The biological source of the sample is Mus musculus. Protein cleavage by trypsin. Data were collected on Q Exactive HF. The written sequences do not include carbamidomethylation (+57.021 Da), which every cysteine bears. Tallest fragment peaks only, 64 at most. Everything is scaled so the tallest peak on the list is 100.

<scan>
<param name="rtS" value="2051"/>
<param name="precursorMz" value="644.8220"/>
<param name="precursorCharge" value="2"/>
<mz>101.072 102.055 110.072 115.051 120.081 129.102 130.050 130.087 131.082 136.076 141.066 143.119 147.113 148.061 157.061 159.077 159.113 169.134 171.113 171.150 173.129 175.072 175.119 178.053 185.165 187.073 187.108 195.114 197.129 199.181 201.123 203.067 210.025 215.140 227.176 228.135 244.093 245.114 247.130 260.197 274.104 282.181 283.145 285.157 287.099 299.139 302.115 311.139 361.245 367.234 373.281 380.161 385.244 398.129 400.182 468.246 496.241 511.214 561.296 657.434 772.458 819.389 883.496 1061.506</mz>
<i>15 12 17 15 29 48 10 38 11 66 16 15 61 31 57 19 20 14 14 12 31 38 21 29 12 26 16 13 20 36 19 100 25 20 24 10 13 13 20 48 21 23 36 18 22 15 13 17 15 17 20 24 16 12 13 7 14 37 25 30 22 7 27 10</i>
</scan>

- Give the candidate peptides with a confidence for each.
  SDADQDGNLLLK - secure

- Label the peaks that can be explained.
  101.072 is imm. Q, 129.102 is y1-H2O, 130.087 is y1-NH3, 147.113 is y1, 175.072 is a2, 203.067 is b2, 260.197 is y2, 274.104 is b3, 285.157 is internal-GNL, 287.099 is internal-DGN, 373.281 is y3, 400.182 is internal-DGNL, 657.434 is y6, 772.458 is y7, 883.496 is y8-NH3

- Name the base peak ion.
  The ion at m/z 203.067 is b2, corresponding to the first 2 residues (SD), charge 1+.

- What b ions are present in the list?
  b2 and b3.

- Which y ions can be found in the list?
  y1, y2, y3, y6 and y7.